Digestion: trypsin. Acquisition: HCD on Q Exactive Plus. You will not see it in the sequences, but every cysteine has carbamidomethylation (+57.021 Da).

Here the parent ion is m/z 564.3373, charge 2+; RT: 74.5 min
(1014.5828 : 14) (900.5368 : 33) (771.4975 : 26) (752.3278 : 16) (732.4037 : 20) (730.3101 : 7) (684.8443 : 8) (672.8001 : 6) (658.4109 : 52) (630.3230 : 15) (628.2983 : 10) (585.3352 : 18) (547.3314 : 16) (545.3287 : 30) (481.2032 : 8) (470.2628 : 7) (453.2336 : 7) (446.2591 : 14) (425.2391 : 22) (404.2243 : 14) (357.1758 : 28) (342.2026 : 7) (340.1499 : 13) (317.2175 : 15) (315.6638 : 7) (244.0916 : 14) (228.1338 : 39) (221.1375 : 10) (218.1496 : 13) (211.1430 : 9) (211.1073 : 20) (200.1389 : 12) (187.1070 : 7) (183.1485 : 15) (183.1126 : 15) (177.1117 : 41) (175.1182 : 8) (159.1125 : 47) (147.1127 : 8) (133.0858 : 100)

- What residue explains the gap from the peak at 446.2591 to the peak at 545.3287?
  The spacing comes out at 99.0696. That corresponds to valine (V), residue mass 99.0684.

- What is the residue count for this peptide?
  Length: 10 residues.

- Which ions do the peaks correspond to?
  y1 +K at 147.1127, y2 +A at 218.1496, y3 +V at 317.2175, y4 +E at 446.2591, y5 +V at 545.3287, y6 +L at 658.4109, y7 +L at 771.4975, y8 +E at 900.5368, y9 +N at 1014.5828, b2 +LN at 228.1338, b3 +E at 357.1758, b4 +L at 470.2628, b2-NH3 at 211.1073, b3-NH3 at 340.1499, b4-NH3 at 453.2336, a2 at 200.1389, int. NE at 244.0916, int. LVE at 342.2026

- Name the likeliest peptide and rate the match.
  LNELLVEVAK
How sure: very high

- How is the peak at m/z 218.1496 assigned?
  At m/z 218.1496: y2, corresponding to the last 2 residues (AK), charge 1+.

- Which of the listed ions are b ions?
  b2, b3 and b4.

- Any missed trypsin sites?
  No missed sites.